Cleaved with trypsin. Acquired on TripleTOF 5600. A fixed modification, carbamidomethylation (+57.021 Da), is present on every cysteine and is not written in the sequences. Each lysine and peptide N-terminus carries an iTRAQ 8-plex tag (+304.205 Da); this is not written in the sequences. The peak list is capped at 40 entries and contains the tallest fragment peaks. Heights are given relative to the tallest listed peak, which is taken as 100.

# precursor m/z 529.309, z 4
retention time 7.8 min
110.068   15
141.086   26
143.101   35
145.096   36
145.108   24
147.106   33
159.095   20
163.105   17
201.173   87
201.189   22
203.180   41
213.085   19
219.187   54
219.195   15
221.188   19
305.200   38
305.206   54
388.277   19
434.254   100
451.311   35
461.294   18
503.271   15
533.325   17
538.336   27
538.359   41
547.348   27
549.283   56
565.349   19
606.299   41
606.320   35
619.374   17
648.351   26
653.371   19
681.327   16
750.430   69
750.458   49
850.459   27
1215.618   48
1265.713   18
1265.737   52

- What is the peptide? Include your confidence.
  EN[Deamidated]GINKVPDSK (near certain)

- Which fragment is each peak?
  434.254 (b1), 451.311 (y1), 538.359 (y2), 549.283 (b2), 606.299 (b3), 653.371 (y3), 750.430 (y4), 1265.737 (b6)

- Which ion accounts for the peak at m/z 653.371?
  What appears at m/z 653.371 is y3, namely the last 3 residues (DSK), charge 1+.

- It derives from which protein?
  Uncharacterized protein (Ahy_A01g001768, A0A445EPD7), residues 622 to 632.

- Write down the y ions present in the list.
  y1, y2, y3 and y4.

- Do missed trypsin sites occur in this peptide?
  1, namely after K6.